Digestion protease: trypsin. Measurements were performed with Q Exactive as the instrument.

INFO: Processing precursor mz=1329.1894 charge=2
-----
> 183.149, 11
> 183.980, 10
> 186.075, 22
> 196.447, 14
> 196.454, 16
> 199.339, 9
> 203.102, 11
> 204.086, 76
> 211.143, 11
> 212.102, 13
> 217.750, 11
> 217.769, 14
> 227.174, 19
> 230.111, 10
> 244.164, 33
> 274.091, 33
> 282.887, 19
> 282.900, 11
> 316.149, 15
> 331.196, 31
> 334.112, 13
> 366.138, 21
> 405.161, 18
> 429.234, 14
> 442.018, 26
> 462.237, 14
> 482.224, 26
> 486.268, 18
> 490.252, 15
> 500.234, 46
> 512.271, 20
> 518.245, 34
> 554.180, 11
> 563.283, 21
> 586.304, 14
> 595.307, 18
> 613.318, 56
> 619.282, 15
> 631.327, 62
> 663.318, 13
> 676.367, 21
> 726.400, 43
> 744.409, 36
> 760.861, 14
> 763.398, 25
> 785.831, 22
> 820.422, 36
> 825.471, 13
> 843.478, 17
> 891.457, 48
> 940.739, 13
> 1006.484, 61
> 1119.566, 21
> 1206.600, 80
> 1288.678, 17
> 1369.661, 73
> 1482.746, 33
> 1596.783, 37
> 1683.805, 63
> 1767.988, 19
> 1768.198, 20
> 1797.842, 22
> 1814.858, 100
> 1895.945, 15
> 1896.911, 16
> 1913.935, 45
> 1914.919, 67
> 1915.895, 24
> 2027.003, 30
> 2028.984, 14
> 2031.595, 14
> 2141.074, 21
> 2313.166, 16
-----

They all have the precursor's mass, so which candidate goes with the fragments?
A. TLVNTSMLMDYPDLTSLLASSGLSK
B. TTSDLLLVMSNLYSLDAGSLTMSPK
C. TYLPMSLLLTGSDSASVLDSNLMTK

B

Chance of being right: 0.90
Explained peaks:
  244.164 y2
  331.196 y3
  462.237 y4
  563.283 y5
  676.367 y6
  763.398 y7
  820.422 y8
  891.457 y9
  1006.484 y10
  1119.566 y11
  1206.600 y12
  1369.661 y13
  1482.746 y14
  1596.783 y15
  1683.805 y16
  1814.858 y17
  1913.935 y18
  2027.003 y19
  203.102 b2
  405.161 b4
  518.245 b5
  631.327 b6
  744.409 b7
  843.478 b8
  1288.678 b12
  1797.842 y17-NH3
  1896.911 y18-NH3
  500.234 b5-H2O
  613.318 b6-H2O
  726.400 b7-H2O
  825.471 b8-H2O
  490.252 a5
  227.174 internal LL
  316.149 internal SDL
  429.234 internal SDLL